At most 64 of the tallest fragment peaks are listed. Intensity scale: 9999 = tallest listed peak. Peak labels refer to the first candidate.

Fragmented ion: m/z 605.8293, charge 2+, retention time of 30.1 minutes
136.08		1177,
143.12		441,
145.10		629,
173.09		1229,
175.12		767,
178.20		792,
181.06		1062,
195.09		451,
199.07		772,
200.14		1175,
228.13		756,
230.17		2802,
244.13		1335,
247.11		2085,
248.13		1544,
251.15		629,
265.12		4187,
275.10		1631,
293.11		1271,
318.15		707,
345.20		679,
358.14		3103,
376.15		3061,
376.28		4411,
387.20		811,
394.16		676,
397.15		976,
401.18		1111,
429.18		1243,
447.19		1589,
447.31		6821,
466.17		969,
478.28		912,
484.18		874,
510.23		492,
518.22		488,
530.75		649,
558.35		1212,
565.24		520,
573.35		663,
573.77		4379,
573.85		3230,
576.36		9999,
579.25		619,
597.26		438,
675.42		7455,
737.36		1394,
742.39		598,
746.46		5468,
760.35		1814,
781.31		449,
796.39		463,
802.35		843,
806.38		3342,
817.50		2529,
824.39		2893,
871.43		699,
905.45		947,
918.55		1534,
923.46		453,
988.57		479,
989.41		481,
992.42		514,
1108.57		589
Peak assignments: y1 +K[+229.1629] 376.28, y2 +A 447.31, y3 +E 576.36, y4 +V 675.42, y5 +A 746.46, y6 +A 817.50, y7 +T 918.55, b2 +EY 293.11, b3 +T 394.16, y3-H2O 558.35, b2-H2O 275.10, b3-H2O 376.15, b4-H2O 447.19, b5-H2O 518.22, a2 265.12, internal TA-CO 145.10, internal TA 173.09, internal TAA 244.13, Y immonium 136.08, whole tag 230.17
Leading candidate: EYTAAVEAK[+229.1629] [0.99]
Mods: a TMT 6/10/11-plex tag on K9 | Chemical formula: C51[13C]4H88N11[15N]O18 | Calculated mass: 1209.6444 Da | Mass error: -0.3 ppm | Matched intensity: 55% | Cleavages seen: 7 of 8 | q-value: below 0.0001 | Taxon: Mus musculus

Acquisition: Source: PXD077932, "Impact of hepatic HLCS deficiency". The specimen is from Mus musculus. Experimental condition: run type: fraction series; material: liver; genotype: Hlcs floxed; time: 24 h fasted; tmt mix: eGFP-injected control and iCre-injected Hlcs liver knockout; fraction: 3. The protein sample was treated with trypsin for digestion. Run on Orbitrap Fusion Lumos, fragmented with HCD.